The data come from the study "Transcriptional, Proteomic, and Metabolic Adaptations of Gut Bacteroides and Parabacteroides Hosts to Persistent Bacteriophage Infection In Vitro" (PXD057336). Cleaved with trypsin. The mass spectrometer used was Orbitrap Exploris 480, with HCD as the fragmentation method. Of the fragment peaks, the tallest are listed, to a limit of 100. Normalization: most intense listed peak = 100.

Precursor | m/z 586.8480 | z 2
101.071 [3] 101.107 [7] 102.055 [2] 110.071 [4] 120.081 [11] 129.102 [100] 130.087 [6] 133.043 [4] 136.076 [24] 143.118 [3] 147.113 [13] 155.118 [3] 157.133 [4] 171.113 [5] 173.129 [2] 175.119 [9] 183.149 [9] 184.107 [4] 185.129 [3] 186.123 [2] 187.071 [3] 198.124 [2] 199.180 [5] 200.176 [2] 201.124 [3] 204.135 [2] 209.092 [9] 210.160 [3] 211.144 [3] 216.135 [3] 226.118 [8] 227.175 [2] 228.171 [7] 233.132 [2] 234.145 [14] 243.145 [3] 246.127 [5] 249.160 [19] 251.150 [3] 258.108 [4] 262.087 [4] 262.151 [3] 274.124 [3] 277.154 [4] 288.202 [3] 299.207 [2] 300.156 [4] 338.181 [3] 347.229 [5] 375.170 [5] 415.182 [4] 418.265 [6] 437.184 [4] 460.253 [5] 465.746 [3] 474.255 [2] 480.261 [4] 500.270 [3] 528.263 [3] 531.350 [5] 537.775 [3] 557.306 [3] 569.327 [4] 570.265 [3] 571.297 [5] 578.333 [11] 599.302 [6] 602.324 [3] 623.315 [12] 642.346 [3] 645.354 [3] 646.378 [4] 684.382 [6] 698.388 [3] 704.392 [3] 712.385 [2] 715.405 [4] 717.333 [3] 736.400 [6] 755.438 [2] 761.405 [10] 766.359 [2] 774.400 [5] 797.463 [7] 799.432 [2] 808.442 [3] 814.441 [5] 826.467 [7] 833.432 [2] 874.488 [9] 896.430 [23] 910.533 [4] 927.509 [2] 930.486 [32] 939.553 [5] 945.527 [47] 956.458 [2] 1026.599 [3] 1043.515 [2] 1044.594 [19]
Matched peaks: 101.107 -> a1, 129.102 -> y1-H2O, 130.087 -> y1-NH3, 147.113 -> y1, 200.176 -> a2, 210.160 -> b2-H2O, 211.144 -> b2-NH3, 216.135 -> y2-H2O, 228.171 -> b2, 234.145 -> y2, 299.207 -> b3, 300.156 -> internal ALD, 347.229 -> y3, 415.182 -> internal ALDD, 418.265 -> y4, 531.350 -> y5, 578.333 -> prec-NH3(2+), 642.346 -> b6, 646.378 -> y6, 761.405 -> y7, 826.467 -> b8, 874.488 -> y8, 927.509 -> y9-H2O, 939.553 -> b9, 945.527 -> y9, 1044.594 -> y10
Interpretation: KVALDDIALSK 0.99
PTMs: none; Backbone bonds with an ion: 10 of 10; Measured neutral mass: 1171.681 Da; Residues the ladder does not order: none
Probable co-eluting peptide: YIC[Carbamidomethyl]IYGGAQK/2 at m/z 586.79, with 277.154 -> b2, 437.184 -> b3, 460.253 -> y5, 623.315 -> y6, 736.400 -> y7, 896.430 -> y8